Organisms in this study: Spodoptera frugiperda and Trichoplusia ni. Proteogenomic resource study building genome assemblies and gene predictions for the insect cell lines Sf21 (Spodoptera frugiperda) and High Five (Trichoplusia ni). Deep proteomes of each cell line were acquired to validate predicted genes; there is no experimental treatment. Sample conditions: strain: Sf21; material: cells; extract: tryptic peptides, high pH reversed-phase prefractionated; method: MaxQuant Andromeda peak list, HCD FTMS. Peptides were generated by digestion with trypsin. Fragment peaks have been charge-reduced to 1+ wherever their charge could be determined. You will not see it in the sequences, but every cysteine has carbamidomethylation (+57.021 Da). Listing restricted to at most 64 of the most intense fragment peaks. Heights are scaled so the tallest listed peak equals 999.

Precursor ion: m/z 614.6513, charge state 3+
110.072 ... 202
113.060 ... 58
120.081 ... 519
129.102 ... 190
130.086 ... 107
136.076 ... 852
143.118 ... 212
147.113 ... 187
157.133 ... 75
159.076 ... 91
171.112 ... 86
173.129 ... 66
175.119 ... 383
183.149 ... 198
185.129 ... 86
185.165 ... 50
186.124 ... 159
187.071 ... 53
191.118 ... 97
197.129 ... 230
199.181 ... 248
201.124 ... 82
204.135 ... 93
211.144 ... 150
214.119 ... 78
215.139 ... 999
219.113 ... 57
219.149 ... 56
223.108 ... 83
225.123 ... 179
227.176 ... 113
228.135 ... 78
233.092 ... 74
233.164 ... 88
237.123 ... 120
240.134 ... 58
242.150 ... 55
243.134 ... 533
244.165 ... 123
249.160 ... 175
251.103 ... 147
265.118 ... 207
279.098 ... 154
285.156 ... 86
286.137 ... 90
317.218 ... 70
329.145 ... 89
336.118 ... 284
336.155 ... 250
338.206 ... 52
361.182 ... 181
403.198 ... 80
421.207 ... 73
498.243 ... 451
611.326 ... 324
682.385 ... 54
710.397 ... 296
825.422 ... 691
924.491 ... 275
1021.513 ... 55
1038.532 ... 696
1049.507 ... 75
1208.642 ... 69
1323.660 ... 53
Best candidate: ELIYDGINVDVIHADR, 0.99
PTMs: none | Calculated monoisotopic mass: 1840.9319 Da | Mass error: +0.1 ppm | Matched intensity: 67% | Order not shown by the fragments: E1-L2, I3-Y4, G6-I7, A14-D15
Assigned peaks: 175.119 (y(1)), 361.182 (y(3)), 498.243 (y(4)), 611.326 (y(5)), 710.397 (y(6)), 825.422 (y(7)), 924.491 (y(8)), 1038.532 (y(9)), 1208.642 (y(11)), 1323.660 (y(12)), 243.134 (b(2)), 1021.513 (y(9)-NH3), 225.123 (b(2)-H2O), 338.206 (b(3)-H2O), 215.139 (a(2)), 143.118 (internal GI-CO), 159.076 (internal AD-CO), 171.112 (internal GI), 186.124 (internal NV-CO), 187.071 (internal AD), 199.181 (internal LI-CO), 214.119 (internal NV), 227.176 (internal LI), 228.135 (internal IN), 251.103 (internal YD-CO), 279.098 (internal YD), 285.156 (internal GIN), 329.145 (internal NVD), 336.118 (internal YDG), 110.072 (immonium H), 136.076 (immonium Y)